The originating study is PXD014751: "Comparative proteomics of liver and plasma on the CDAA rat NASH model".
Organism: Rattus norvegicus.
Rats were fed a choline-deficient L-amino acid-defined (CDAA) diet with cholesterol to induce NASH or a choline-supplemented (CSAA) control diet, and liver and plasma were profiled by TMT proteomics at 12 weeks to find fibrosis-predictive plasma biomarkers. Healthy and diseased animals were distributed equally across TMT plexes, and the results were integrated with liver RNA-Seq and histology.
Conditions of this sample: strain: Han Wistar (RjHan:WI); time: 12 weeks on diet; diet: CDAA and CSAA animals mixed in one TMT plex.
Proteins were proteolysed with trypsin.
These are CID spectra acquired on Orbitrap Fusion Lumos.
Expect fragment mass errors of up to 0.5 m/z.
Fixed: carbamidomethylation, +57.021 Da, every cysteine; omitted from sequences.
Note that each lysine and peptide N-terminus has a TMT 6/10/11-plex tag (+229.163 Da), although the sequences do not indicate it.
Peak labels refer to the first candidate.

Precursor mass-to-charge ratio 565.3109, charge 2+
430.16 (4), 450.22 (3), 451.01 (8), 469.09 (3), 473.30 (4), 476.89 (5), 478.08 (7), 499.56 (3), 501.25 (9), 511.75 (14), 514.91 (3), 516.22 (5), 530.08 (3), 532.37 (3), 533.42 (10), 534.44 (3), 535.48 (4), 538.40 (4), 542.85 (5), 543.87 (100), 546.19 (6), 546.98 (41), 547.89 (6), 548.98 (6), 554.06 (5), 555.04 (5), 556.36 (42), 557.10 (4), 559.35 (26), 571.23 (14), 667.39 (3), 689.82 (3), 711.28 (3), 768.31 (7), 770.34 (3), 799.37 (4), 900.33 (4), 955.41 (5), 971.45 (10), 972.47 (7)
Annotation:
571.23  y(5)
799.37  y(7)
430.16  b(2)
559.35  b(3)
770.34  b(5)
955.41  b(7)
556.36  parent-H2O++
Peptide matches: {"TVEPNNAR": "high"}
Modified residues: only the fixed ones
Elemental formula: C44[13C]4H81N14[15N]O16
Error: -1.6 ppm
Bonds covered: 5 of 7
Measured neutral mass: 1128.607 Da
Cleavage: one end was not made by the enzyme